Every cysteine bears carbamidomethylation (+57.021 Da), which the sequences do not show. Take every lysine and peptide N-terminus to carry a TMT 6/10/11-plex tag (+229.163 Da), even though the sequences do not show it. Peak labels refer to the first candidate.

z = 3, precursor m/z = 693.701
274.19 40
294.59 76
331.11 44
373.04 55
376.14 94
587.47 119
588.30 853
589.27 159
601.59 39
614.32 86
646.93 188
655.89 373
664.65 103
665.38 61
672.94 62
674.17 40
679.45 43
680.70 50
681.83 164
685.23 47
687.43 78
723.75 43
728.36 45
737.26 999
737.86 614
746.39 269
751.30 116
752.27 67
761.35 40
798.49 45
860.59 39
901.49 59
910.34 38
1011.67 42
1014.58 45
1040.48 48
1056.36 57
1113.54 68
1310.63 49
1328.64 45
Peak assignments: {"y1": 376.14, "y3": 588.30, "y3^2": 294.59, "y4": 751.30, "b7": 1011.67, "b9^2": 614.32, "b10": 1328.64, "b10^2": 664.65, "b11^2": 746.39, "b10-H2O": 1310.63, "b10-H2O^2": 655.89, "b11-H2O^2": 737.26, "y3 isotope": 589.27, "y4 isotope": 752.27}
Peptide call: LLDPEDVDTTYPDK (very likely, 90%)
Mods: only the fixed ones; Chemical formula: C87[13C]8H149N17[15N]2O32; Theoretical neutral mass: 2078.0825 Da; Matched intensity: 61%; Species: Homo sapiens; Neutral mass: 2078.081 Da; Stretches of unproven order: L1-V7, D8-T9, P12-D13

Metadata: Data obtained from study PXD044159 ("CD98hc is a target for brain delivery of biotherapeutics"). This sample is of Homo sapiens origin. The protein sample was treated with trypsin for digestion. Mass spectrometer: Orbitrap Fusion. Fragmentation method: CID. Low-resolution MS/MS; allow 0.5 m/z on fragment masses.